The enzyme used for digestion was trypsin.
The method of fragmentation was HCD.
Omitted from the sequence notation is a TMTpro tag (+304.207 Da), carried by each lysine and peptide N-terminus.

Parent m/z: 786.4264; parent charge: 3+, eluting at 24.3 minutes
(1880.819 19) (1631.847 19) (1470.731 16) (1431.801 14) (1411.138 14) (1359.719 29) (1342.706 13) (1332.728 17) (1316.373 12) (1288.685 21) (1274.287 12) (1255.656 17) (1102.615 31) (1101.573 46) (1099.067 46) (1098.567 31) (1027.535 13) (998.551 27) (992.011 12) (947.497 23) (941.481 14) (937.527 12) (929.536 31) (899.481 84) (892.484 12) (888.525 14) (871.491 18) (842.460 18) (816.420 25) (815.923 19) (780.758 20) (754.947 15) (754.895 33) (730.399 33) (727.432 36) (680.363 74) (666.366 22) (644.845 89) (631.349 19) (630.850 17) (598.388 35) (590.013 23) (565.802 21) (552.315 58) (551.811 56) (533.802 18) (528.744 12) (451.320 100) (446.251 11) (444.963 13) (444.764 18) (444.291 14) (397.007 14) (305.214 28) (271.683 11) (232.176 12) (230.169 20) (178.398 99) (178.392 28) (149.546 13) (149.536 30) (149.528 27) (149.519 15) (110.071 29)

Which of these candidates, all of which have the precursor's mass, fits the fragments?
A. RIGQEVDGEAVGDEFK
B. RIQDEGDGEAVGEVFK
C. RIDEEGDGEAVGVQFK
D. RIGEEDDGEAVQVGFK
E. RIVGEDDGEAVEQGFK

A, which is RIGQEVDGEAVGDEFK. b and y ions matched: 16 for A, 2 for B, 5 for C, 2 for D and 2 for E.

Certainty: 99%
Fragment assignments: whole tag 305.21 | b5++ 444.76 | y1 451.32 | b7++ 551.81 | b7++ 13C 552.32 | y2 598.39 | b9++ 644.85 | b10++ 680.36 | y3 727.43 | b13++ 815.92 | b13++ 13C 816.42 | y4 842.46 | b5-NH3 871.49 | b5 888.53 | y5 899.48 | y6 998.55 | b7 1102.62 | y9 1255.66 | b9 1288.69 | b10-NH3 1342.71 | b10 1359.72